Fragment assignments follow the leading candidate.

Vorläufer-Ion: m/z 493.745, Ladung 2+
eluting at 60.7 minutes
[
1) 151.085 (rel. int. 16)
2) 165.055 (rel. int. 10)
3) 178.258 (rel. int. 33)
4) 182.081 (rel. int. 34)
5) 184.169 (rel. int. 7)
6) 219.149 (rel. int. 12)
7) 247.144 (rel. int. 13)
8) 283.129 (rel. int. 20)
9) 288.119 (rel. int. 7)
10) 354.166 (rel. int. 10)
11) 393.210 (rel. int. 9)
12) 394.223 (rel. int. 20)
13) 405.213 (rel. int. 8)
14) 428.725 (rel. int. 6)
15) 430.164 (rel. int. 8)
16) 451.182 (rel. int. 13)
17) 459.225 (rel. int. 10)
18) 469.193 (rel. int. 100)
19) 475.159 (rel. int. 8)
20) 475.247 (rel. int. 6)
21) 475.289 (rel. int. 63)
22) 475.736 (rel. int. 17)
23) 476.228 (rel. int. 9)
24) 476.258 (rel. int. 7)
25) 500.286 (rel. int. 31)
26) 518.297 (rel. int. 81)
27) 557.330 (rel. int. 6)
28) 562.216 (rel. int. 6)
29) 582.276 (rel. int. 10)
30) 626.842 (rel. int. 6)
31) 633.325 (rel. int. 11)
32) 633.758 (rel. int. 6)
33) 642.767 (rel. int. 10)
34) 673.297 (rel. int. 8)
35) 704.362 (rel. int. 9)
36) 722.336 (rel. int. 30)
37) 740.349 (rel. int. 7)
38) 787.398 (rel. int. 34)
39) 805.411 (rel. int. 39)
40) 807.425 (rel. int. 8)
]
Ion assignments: y1 = 182.081, y2 = 283.129, y3 = 354.166, y4 = 469.193, y5 = 582.276, y7 = 740.349, b2 = 247.144, b4 = 405.213, b5 = 518.297, b6 = 633.325, b7 = 704.362, b8 = 805.411, y4-H2O = 451.182, y7-H2O = 722.336, b5-H2O = 500.286, b8-H2O = 787.398, a2 = 219.149, internal DAT = 288.119
Putative peptide: FVASIDATY 99%
Modifications: none
Formula: C46H67N9O15
Theoretical neutral mass: 985.4757 Da
Backbone bonds with an ion: 6 of 8
Observed mass: 985.475 Da
Order taken from the database: F1-V2, A3-S4

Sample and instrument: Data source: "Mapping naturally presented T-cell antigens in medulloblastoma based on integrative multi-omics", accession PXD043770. Sample origin: Homo sapiens. Sample conditions: material: brain tumor tissue; clinical group: medulloblastoma; extract: HLA class I immunoprecipitation (W6/32). No digest: the peptides were measured without adding a protease. MS instrument: Orbitrap Fusion Lumos | fragmentation: CID.